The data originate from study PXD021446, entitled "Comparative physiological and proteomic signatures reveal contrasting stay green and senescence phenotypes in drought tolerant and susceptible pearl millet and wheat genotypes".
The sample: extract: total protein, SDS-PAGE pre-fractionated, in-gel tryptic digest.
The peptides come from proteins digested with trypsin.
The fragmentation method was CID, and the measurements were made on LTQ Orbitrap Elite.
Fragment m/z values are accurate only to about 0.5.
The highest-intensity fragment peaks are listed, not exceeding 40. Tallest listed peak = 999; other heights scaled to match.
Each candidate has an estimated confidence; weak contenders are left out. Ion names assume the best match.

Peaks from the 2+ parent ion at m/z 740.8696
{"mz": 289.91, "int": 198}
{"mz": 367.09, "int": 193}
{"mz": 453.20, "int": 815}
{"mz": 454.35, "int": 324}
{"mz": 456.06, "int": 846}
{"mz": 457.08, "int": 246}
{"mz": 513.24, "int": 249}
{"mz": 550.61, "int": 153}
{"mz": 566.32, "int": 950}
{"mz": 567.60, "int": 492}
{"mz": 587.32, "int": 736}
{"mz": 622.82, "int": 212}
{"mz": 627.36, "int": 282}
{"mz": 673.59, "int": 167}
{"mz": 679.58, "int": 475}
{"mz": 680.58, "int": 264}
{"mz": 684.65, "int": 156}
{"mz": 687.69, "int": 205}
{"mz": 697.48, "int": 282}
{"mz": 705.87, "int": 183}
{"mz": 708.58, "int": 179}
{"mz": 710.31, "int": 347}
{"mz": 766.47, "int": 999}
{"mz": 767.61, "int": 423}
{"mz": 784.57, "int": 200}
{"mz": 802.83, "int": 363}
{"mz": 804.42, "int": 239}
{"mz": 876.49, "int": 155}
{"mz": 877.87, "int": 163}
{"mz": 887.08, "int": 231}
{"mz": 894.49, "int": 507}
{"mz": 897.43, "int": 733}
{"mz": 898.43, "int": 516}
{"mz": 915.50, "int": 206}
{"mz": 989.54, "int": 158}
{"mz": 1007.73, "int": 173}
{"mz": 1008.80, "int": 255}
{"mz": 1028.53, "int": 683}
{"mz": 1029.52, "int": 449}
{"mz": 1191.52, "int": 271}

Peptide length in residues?
The peptide has 13 residues.

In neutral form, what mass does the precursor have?
1479.725 Da. Working: subtract the proton mass 1.00728 from the m/z, then multiply by 2.

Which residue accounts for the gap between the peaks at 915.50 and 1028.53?
Here the gap is 113.03, a match for leucine or isoleucine (L/I) with its residue mass of 113.08.

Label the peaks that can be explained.
453.20 y3 +YDR, 566.32 y4 +L, 679.58 y5 +I, 766.47 y6 +S, 894.49 y7 +Q, 1007.73 y8 +L, 587.32 b6, 915.50 b9 +QSI, 1028.53 b10 +L, 1191.52 b11 +Y, 876.49 y7-H2O, 989.54 y8-H2O, 897.43 b9-H2O, 454.35 y3 isotope, 680.58 y5 isotope, 767.61 y6 isotope, 898.43 b9-H2O isotope, 1029.52 b10 isotope

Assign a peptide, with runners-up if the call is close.
(+42.01)-GESSALQSILYDR
Estimated confidence: almost certain, 99%

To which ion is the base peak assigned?
m/z 766.47, ion y6, the last 6 residues (SILYDR), charge 1+.

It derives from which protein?
Methylthioribose-1-phosphate isomerase (LOC123091398, A0A3B6IR05, Triticum aestivum), residues 88 to 100 (other genes whose proteins hold it: 2).

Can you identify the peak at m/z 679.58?
mz=679.58; ion=y5; description=the last 5 residues (ILYDR), charge 1+

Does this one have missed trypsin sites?
Zero missed sites.